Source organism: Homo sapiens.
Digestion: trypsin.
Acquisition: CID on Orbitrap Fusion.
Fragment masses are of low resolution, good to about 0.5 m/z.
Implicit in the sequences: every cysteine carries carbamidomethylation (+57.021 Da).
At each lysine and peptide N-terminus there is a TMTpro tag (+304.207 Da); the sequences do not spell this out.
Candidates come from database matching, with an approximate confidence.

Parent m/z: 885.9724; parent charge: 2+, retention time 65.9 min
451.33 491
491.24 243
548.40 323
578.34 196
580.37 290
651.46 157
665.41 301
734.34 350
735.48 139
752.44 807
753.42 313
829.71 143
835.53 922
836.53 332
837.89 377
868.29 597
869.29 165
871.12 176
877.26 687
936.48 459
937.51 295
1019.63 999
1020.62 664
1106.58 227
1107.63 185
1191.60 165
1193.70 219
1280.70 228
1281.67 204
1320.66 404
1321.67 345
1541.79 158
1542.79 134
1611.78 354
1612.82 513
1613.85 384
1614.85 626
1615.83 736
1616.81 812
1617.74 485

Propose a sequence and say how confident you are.
GESSSPSPSAEK
Confidence in the match: almost certain
Runners-up: none close

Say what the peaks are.
y1 (451.33), b2 (491.24), b3 (578.34), y2 (580.37), y3 (651.46), b4 (665.41), b5-H2O (734.34), b5-H2O isotope (735.48), b5 (752.44), b5 isotope (753.42), y5 (835.53), y5 isotope (836.53), precursor-H2O 2+ (877.26), b7 (936.48), b7 isotope (937.51), y7 (1019.63), y7 isotope (1020.62), y8 (1106.58), y8 isotope (1107.63), b10 (1191.60), y9 (1193.70), y10 (1280.70), y10 isotope (1281.67), b11 (1320.66), b11 isotope (1321.67)

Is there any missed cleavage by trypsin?
No missed sites.

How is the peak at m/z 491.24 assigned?
m/z 491.24: b2, the first 2 residues (GE), charge 1+.